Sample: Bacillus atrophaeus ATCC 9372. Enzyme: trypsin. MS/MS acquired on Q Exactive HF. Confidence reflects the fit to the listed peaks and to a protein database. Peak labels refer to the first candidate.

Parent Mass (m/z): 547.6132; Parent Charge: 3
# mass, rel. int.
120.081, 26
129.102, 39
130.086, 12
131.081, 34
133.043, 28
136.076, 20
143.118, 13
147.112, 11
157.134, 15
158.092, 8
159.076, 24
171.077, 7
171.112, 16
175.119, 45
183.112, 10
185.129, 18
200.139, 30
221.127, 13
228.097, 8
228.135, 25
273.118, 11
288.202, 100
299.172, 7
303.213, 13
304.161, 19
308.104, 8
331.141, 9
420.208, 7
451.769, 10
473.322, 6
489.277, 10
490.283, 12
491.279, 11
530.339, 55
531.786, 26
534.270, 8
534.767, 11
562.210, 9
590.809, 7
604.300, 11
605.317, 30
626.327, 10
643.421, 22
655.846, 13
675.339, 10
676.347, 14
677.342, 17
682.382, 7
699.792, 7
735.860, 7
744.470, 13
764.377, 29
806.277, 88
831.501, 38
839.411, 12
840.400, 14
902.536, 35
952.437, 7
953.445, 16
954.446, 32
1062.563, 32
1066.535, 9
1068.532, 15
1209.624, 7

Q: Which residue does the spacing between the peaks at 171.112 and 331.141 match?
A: The residue matching the gap of 160.029 is cysteine (C) with carbamidomethylation, residue mass 160.031.

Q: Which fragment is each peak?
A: 175.12 = y1 +R, 303.21 = y2 +K, 473.32 = y4 +GL, 530.34 = y5 +G, 643.42 = y6 +L, 744.47 = y7 +T, 831.50 = y8 +S, 902.54 = y9 +A, 451.77 = y9 2+, 1062.56 = y10 +C(+57.02), 531.79 = y10 2+, 1209.62 = y11 +F, 605.32 = y11 2+, 655.85 = y12 2+ +T, 735.86 = y13 2+ +C(+57.02), 764.38 = y14 2+ +G, 171.11 = b2 +IG, 331.14 = b3 +C(+57.02), 158.09 = y1-NH3, 200.14 = y3-NH3 2+, 143.12 = a2, 228.14 = internal LGG, 120.08 = imm. F, 133.04 = imm. C(cam)

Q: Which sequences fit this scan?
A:
#1 IGC(+57.02)TFC(+57.02)ASTLGGLKR: 0.99

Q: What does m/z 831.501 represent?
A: That's y8 at m/z 831.501, in other words the last 8 residues (STLGGLKR), charge 1+.

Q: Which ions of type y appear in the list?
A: y1, y2, y4, y5, y6, y7, y8, y9, y10, y11, y12, y13 and y14.